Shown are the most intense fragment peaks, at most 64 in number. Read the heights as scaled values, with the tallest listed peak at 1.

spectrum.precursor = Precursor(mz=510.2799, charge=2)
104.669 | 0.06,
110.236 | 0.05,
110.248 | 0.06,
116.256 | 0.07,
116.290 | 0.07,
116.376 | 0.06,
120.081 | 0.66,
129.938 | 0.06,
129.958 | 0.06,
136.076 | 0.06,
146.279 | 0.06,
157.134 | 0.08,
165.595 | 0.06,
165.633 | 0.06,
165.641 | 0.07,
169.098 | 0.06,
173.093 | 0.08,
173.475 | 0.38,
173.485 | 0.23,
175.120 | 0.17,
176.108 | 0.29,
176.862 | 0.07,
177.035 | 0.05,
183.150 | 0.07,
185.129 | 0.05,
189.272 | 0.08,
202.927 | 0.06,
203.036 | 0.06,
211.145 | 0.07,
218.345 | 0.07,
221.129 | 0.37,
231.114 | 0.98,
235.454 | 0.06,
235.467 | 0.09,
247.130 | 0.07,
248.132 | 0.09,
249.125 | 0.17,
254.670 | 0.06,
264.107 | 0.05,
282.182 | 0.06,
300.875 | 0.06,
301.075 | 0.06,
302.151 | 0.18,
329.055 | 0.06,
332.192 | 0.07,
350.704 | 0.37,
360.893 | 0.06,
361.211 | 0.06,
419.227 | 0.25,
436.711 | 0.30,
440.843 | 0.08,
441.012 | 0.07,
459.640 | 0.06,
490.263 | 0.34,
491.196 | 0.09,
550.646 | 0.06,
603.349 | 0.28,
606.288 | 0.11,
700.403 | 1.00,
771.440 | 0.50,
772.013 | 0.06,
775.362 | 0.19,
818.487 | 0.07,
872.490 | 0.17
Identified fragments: Imm-F = 120.081; int LA-28 = 157.134; int AP = 169.098; int TA = 173.093; int PL-28 = 183.150; int LA = 185.129; int PL = 211.145; a2 = 221.129; b2-18 = 231.114; b2 = 249.125; int APL = 282.182; b3-18 = 302.151; y3 = 332.192; y7(2+) = 350.704; y4 = 419.227; y5 = 490.263; y6 = 603.349; y7 = 700.403; y8 = 771.440; y9 = 872.490
Peptide matches:
1) FTAPLASGQK, probability 0.99
Modified residues: none | Monoisotopic mass: 1018.5447 Da | Share of listed intensity explained: 59% | Bonds covered: 7 of 9 | Source protein: Uncharacterized protein (DVU_0495, Q72ES4) | Location: 194-203 | Taxon: Nitratidesulfovibrio vulgaris | Neutral mass: 1018.545 Da

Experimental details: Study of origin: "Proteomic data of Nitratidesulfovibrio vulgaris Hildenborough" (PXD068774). In terms of species, the sample is from Nitratidesulfovibrio vulgaris str. Hildenborough. Sample details: strain: Hildenborough DSM 644; material: whole cell pellet; treatment: no sulfamethoxazole; dose: 0 µM; medium: hydrogen, acetate, sulfate; time: day 31, late stationary phase; extract: tryptic digest of crude extract. Proteins were proteolysed with trypsin. Instrument: Orbitrap Fusion (fragmentation by HCD).